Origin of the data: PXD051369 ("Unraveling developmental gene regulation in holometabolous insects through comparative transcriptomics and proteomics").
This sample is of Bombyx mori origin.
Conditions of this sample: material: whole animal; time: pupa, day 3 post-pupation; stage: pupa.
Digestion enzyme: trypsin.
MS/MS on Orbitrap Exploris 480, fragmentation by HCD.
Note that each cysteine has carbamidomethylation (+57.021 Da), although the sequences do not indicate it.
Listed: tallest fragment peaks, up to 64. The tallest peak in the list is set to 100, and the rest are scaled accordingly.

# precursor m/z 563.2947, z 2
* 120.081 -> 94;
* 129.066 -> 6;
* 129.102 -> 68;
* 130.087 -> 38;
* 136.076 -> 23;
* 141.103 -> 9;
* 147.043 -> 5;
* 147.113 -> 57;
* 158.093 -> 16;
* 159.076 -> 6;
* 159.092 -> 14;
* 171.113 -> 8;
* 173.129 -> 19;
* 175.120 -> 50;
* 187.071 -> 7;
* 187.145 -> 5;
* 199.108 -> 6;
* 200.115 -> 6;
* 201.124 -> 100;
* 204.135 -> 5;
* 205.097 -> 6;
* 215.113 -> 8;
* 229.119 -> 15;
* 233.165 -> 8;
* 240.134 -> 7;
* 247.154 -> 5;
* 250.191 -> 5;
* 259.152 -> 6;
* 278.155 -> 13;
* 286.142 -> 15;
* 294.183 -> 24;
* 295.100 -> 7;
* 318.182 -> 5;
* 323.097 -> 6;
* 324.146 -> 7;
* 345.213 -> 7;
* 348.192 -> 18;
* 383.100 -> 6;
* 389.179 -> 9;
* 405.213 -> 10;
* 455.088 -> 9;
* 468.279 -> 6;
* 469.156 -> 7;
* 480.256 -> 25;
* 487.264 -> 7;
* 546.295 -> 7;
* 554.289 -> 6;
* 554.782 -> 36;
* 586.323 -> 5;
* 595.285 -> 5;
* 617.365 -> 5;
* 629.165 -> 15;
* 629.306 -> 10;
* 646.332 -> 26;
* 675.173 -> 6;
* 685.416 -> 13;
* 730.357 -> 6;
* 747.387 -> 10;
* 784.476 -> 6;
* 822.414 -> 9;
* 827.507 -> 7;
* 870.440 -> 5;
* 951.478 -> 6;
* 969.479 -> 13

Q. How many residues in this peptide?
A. The peptide is 9 residues long.

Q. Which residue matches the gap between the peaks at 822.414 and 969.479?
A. With a residue mass of 147.068, phenylalanine (F) matches the gap of 147.065.

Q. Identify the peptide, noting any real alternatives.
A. RFNIDTFGR - confident

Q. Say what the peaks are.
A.
* 120.081 = imm F
* 158.093 = y1-NH3
* 175.120 = y1
* 215.113 = y2-NH3
* 480.256 = y4
* 554.289 = precursor-H2O++
* 554.782 = precursor-NH3++
* 595.285 = y5
* 629.306 = b5-NH3
* 646.332 = b5
* 730.357 = b6-NH3
* 747.387 = b6
* 822.414 = y7
* 951.478 = b8
* 969.479 = y8

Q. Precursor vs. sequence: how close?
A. m/z (calc) = 563.2936; error = +1.9 ppm.

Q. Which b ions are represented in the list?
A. b5, b6 and b8.

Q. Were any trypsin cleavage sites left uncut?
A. It contains 1, located after R1.